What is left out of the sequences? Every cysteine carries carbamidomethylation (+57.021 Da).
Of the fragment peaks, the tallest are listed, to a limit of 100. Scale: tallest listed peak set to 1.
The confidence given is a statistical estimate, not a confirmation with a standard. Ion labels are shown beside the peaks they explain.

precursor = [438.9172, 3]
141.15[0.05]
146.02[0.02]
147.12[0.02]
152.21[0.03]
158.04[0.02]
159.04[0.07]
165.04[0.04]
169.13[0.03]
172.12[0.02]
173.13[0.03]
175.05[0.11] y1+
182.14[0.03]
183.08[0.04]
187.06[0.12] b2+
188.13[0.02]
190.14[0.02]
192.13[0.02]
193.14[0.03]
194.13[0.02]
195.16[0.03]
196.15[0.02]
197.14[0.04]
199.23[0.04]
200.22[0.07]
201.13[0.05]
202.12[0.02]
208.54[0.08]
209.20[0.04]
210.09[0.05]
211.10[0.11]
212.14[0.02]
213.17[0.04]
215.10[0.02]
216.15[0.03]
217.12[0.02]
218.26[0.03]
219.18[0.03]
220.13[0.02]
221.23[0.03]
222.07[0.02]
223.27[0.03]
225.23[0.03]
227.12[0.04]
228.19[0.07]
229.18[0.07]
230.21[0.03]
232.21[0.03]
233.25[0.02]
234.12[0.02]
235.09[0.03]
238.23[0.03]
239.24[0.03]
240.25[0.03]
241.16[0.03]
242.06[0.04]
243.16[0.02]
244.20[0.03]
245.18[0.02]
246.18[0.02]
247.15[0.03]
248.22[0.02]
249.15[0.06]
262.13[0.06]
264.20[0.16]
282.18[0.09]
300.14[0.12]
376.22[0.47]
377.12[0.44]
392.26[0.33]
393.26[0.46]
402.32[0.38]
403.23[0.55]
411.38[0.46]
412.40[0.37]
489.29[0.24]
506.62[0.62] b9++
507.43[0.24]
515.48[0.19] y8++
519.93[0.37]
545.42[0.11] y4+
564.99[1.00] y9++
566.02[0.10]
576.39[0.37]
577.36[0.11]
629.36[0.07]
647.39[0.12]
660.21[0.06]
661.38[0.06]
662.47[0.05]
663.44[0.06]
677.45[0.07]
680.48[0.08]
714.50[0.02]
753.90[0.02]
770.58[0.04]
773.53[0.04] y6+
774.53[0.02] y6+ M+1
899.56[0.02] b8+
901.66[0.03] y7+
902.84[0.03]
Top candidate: GEVQKLDEIKR
Estimated probability: 99%
Modified residues: none
Molecular formula: C56H99N17O19
Calculated monoisotopic mass: 1313.7303 Da
Bonds covered: 8 of 10
Observed mass: 1313.730 Da

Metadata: The sample was sourced from Arabidopsis thaliana. enzyme=trypsin. Instrument of acquisition: LTQ Orbitrap Velos. Fragments were measured at unit resolution, so match them within 0.5 m/z.